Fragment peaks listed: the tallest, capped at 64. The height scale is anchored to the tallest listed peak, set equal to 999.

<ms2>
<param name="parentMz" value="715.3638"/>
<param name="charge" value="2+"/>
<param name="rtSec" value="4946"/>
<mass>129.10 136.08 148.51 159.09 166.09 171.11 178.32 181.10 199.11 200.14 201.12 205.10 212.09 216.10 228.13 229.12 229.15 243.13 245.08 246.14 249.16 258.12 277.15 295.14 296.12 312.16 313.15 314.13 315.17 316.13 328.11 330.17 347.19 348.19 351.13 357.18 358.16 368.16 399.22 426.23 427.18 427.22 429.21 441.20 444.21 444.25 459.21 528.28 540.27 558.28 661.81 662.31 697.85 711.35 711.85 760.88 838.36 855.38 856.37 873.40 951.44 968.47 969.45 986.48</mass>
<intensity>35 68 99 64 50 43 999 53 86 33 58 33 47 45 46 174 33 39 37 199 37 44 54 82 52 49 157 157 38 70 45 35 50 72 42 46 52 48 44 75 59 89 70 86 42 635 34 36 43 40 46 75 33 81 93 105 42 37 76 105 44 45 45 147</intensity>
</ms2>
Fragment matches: 201.12 is a2 | 228.13 is y2-H2O | 229.12 is b2 | 246.14 is y2 | 295.14 is int(PTN-H2O) | 313.15 is int(PTN) | 315.17 is int(TVN) | 316.13 is int(NSN) | 330.17 is a3 | 347.19 is y3 | 358.16 is b3 | 426.23 is y4-H2O | 427.22 is y4-NH3 | 429.21 is int(NSNI) | 441.20 is b4-H2O | 444.21 is int(ETVN) | 444.25 is y4 | 459.21 is b4 | 540.27 is b5-H2O | 558.28 is b5 | 855.38 is b8-H2O | 856.37 is b8-NH3 | 873.40 is b8 | 968.47 is b9-H2O | 969.45 is b9-NH3 | 986.48 is b9
Likeliest peptide: IDETVNSNIPTNL
Certainty: 0.99
Modified residues: none
Intensity explained: 45%
Protein's organism: Homo sapiens
Residues whose order the peaks leave open: I1-D2, N6-N8, N12-L13

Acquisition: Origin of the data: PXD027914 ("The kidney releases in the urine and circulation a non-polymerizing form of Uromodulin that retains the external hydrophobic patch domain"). Organism: Homo sapiens. Sample conditions: method: Orbitrap Fusion Lumos, chymotrypsin digest, EThcD. Digested with chymotrypsin. For these spectra the fragmentation method was HCD.